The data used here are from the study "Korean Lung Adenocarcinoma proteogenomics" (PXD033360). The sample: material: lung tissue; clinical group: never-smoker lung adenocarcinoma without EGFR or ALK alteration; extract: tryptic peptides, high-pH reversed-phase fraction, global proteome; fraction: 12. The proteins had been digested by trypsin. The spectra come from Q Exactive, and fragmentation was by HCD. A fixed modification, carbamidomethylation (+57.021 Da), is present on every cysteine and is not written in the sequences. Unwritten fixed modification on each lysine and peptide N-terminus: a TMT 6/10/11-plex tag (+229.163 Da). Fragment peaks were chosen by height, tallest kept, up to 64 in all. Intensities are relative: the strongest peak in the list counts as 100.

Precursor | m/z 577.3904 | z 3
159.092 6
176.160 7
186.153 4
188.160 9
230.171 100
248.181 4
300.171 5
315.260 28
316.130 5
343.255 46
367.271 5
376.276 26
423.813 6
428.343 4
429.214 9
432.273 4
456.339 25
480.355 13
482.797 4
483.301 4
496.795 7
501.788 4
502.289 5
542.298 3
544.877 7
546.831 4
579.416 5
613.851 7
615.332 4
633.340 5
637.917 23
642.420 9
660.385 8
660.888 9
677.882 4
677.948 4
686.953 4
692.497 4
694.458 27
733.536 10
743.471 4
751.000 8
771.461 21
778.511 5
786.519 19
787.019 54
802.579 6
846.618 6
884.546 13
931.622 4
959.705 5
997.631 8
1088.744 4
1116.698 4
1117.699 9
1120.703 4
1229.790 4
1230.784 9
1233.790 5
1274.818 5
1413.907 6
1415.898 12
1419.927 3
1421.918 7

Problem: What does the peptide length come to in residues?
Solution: 9 residues.

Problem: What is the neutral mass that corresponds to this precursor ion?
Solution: The value is 1729.149 Da, the product of (m/z − 1.00728) and 3.

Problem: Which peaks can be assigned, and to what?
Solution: 230.171 tag ion | 315.260 a1 | 343.255 b1 | 367.271 y2++ | 376.276 y1 | 423.813 y3++ | 428.343 a2 | 456.339 b2 | 637.917 y7++ | 677.948 b8++ | 694.458 y8++ | 733.536 y2 | 846.618 y3 | 884.546 b6 | 997.631 b7 | 1274.818 y7

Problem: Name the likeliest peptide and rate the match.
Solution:
  LLQGRSIKK, probability 90%

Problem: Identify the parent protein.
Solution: Leucine--tRNA ligase, mitochondrial (LARS2, Q15031), residues 879 to 887.

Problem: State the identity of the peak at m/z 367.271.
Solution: m/z 367.271 = y2++; the last 2 residues (KK), charge 2+.